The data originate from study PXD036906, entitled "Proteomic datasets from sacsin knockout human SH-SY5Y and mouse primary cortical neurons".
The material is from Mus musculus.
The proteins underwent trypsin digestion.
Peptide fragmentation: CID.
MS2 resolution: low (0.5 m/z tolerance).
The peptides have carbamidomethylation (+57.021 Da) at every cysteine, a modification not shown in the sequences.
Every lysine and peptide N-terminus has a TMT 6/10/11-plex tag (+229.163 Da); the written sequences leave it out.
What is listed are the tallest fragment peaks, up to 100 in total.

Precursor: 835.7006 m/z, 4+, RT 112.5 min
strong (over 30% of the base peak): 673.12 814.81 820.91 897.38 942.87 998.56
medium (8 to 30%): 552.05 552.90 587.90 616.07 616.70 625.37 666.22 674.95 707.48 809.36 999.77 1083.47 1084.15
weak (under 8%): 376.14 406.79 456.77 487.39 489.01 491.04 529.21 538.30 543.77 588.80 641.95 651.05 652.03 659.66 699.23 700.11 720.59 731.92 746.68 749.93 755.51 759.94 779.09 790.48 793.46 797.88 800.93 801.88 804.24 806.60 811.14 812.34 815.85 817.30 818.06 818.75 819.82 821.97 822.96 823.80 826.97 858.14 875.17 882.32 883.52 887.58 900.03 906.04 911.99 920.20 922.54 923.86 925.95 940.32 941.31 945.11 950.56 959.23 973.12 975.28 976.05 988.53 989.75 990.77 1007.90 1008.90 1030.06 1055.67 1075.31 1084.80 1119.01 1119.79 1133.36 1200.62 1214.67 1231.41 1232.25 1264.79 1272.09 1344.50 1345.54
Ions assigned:
* 998.56 = y15^2+
* 666.22 = y15^3+
* 616.70 = b10^2+
* 673.12 = b11^2+ +I
* 814.81 = b14^2+ +PSV
* 625.37 = b4-NH3
* 587.90 = y7^2+ or b9^2+
* 897.38 = y13-H2O^2+ or b23^3+
* 1083.47 = y17^2+ or b19^2+
ID: SLVIGLQYAGIPSVNSLHSVYNFCDK
Match probability: 99%
Molecular formula: C146[13C]8H241N35[15N]2O43S; Error: -0.2 ppm; Cleavages seen: 3 of 25; From protein: Synapsin-1 (Syn1, O88935); Measured neutral mass: 3338.773 Da; Residues whose order the peaks leave open: S1-G10, P12-V14, N15-K26